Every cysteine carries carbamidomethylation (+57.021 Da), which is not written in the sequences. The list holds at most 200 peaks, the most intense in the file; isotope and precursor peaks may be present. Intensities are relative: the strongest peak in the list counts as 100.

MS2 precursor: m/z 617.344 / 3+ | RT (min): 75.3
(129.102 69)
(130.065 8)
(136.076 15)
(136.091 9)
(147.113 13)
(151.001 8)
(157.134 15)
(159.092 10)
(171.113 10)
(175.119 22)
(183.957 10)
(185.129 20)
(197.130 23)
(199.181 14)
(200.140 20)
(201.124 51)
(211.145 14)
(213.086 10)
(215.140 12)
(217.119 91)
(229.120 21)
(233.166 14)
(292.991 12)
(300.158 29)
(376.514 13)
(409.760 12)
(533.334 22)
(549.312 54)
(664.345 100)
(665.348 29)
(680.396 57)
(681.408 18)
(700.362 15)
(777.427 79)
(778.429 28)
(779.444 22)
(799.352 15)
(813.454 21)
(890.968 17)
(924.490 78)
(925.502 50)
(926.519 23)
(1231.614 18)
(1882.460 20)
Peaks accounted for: 175.119 y1; 549.312 y4; 664.345 y5; 777.427 y6; 924.490 y7; 700.362 b7; 813.454 b8; 926.519 b9; 665.348 y5 M+1; 778.429 y6 M+1; 925.502 y7 M+1
Proposed peptide: DKGGKDVLLFIDNIFR
Estimated probability: 90%
Elemental formula: C85H136N22O24; Theoretical neutral mass: 1849.0098 Da; Cleavages seen: 7 of 15; Order not shown by the fragments: D1-V7, N13-F15

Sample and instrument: Cleavage enzyme: trypsin. Measurements were performed with Q Exactive as the instrument.